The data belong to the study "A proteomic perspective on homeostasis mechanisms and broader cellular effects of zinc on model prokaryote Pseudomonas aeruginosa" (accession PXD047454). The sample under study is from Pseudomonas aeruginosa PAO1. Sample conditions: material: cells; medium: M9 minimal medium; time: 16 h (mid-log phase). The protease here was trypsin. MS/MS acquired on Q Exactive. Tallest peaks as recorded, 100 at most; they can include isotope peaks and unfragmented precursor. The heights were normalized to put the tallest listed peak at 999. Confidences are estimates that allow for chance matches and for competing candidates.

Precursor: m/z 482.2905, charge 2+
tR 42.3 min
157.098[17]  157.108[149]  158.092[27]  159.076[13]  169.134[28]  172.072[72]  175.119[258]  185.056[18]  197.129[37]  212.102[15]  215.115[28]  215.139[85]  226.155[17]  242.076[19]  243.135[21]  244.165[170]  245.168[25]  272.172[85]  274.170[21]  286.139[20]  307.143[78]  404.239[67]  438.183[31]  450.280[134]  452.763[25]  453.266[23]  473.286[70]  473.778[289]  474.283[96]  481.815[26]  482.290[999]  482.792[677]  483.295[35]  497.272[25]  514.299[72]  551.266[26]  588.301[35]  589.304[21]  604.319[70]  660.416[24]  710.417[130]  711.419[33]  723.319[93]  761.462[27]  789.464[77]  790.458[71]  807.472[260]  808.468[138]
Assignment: RPPVPLER
Estimated confidence: 99%
Elemental formula: C43H74N14O11
Calculated mass: 962.5661 Da
Share of listed intensity explained: 79%
Backbone bonds with an ion: 6 of 7
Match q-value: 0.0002
Neutral mass: 962.566 Da
Fragment ions: 157.108 (y1-H2O), 158.092 (y1-NH3), 169.134 (PV-CO internal), 175.119 (y1), 197.129 (PV internal), 215.139 (LE-CO internal), 243.135 (LE internal), 274.170 (b5(2+)), 404.239 (y7(2+)), 450.280 (b4), 473.286 (precursor-H2O(2+)), 473.778 (precursor-NH3(2+)), 474.283 (precursor-NH3(2+) isotope), 482.290 (precursor(2+)), 482.792 (precursor(2+) isotope), 483.295 (precursor(2+) 2nd isotope), 497.272 (y4-NH3), 514.299 (y4), 660.416 (b6), 710.417 (y6), 711.419 (y6 isotope), 761.462 (a7), 789.464 (b7), 807.472 (y7), 808.468 (y7 isotope)
Likely also present: GGGAGDLMC(+57.02)K, charge 2, m/z 483.21; its peaks: 172.072 (b3), 307.143 (y2), 438.183 (y3), 551.266 (y4), 723.319 (y6)